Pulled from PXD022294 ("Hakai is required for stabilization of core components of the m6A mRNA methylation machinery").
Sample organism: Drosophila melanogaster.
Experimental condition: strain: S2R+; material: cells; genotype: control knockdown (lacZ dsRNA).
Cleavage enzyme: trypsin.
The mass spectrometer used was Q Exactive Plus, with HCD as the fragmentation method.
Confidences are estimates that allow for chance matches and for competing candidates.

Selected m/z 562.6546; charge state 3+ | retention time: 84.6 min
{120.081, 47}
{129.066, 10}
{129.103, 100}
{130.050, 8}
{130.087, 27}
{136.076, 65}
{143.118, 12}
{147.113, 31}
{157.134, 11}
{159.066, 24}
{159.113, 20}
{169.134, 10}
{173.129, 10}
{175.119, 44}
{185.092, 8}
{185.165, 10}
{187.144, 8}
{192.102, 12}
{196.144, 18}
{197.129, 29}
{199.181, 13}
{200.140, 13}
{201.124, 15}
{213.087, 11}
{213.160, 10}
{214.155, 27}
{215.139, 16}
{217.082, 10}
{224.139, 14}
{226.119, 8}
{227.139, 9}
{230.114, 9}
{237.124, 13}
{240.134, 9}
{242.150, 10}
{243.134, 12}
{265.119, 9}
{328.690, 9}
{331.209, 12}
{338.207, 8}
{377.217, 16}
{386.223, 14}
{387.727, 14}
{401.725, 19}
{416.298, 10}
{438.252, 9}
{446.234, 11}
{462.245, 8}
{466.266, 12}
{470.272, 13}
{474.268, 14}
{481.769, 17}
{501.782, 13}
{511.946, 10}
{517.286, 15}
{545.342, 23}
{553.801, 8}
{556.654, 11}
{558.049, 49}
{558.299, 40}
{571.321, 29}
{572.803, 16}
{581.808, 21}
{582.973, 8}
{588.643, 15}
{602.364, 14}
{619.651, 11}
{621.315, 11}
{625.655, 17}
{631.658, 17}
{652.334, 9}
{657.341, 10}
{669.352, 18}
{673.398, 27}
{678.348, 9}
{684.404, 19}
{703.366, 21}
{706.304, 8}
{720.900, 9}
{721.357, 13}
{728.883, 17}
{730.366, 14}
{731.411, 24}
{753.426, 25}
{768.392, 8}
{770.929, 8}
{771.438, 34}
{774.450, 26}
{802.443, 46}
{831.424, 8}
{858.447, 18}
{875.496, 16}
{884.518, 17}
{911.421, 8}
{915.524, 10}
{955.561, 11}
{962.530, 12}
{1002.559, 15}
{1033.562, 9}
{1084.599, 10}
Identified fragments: y1-H2O+ 129.103; y1-NH3+ 130.087; y1+ 147.113; b7-H2O++ 377.217; b7++ 386.223; y7++ 401.725; b4+ 470.272; y4+ 474.268; y9++ 501.782; parent-H2O+++ 556.654; b5+ 571.321; y5+ 602.364; b6+ 684.404; b13++ 720.900; y6+ 731.411; b7-H2O+ 753.426; b7+ 771.438; y7+ 802.443; b8+ 884.518; y8+ 915.524; b9+ 955.561; y9+ 1002.559; b10+ 1084.599
Shortlist:
#1 RLAETLSLAEKNNVK: 99%
PTMs: none; Theoretical neutral mass: 1684.9472 Da; Explained intensity: 30%; Bond coverage: 10 of 14; Measured neutral mass: 1684.942 Da; Stretches of unproven order: R1-E4